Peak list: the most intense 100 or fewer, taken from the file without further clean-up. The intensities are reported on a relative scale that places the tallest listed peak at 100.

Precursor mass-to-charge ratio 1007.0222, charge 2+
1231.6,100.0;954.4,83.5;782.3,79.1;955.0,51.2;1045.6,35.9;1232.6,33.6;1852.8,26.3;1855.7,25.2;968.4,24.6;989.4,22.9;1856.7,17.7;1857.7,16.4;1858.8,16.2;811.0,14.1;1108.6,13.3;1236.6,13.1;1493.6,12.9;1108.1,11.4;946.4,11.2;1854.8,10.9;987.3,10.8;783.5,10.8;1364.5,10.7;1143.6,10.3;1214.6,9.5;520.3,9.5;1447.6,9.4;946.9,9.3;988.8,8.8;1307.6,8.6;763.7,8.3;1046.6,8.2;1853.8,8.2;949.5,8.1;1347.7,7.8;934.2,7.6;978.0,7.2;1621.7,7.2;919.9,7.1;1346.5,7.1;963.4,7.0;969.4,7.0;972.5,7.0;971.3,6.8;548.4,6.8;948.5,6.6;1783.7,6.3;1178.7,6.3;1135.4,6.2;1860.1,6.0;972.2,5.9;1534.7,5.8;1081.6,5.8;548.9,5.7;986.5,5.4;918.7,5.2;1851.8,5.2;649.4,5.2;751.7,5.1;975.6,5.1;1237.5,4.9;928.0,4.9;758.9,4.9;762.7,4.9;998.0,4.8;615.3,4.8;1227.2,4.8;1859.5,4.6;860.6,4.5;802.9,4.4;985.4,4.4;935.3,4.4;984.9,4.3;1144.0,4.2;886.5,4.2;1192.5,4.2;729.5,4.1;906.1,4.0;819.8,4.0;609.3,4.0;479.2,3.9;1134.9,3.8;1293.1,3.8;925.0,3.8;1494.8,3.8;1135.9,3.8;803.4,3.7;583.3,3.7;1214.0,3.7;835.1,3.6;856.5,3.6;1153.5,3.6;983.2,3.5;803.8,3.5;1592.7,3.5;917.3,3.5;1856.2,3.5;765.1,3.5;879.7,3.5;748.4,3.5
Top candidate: [TMTpro]-SSSTDWPLWEVFVR (confidence 99%)
PTMs: a TMTpro tag on the N-terminus
Annotation: 520.3: y4, 948.5: y7, 1045.6: y8, 1231.6: y9, 1447.6: y11, 1534.7: y12, 1621.7: y13, 479.2: b2, 782.3: b5, 968.4: b6, 1178.7: b8, 1364.5: b9, 1493.6: b10, 1592.7: b11, 1214.6: y9-NH3, 548.4: b3-H2O, 998.0: parent-H2O++, 783.5: b5 isotope, 969.4: b6 isotope, 1046.6: y8 isotope, 1232.6: y9 isotope

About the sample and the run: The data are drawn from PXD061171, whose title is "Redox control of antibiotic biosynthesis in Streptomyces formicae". The sample was taken from Streptomyces formicae. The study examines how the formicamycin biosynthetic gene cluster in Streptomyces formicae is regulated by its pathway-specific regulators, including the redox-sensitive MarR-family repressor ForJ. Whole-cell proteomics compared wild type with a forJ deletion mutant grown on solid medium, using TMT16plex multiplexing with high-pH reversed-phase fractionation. Conditions of this sample: material: whole-cell biomass; medium: SFM agar; time: 5 days growth. Proteins were subjected to digestion with trypsin. Fragmentation was carried out by CID, with Orbitrap Eclipse as the instrument. Low-resolution MS/MS; allow 0.5 m/z on fragment masses.